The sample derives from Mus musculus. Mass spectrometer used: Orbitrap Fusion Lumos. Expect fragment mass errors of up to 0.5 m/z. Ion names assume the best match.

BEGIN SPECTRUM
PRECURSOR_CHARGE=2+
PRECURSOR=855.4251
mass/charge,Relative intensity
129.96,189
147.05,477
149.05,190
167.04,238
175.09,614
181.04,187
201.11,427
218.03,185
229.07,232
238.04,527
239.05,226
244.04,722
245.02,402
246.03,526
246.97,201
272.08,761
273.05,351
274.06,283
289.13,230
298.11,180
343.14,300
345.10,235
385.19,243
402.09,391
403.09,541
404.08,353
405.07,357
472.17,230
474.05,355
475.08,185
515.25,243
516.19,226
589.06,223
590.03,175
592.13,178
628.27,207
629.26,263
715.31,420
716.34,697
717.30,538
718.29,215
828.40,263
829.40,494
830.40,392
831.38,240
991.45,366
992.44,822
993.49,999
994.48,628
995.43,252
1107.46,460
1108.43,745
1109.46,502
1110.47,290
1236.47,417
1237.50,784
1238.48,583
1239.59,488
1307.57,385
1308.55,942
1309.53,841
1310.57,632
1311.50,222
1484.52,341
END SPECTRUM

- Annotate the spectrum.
  345.10,y3+
402.09,y4+
995.43,y9+
1108.43,y10+
1236.47,y11+
1307.57,y12+
403.09,b4+
474.05,b5+
715.31,b7+
828.40,b8+
1237.50,b11+
1308.55,b12+
175.09,y1+ or a2+
385.19,y4-NH3+ or b4-H2O+
1109.46,y10+ 13C
1238.48,b11+ 13C
1309.53,b12+ 13C

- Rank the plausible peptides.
  MAEAAQILET[Phospho]VAGAVR
Match confidence: firm

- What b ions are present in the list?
  b4, b5, b7, b8, b11 and b12.

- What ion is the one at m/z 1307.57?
  The annotation at m/z 1307.57 is y12+, which stands for the last 12 residues (AQILETVAGAVR), charge 1+.

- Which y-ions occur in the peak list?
  y3, y4, y9, y10, y11 and y12.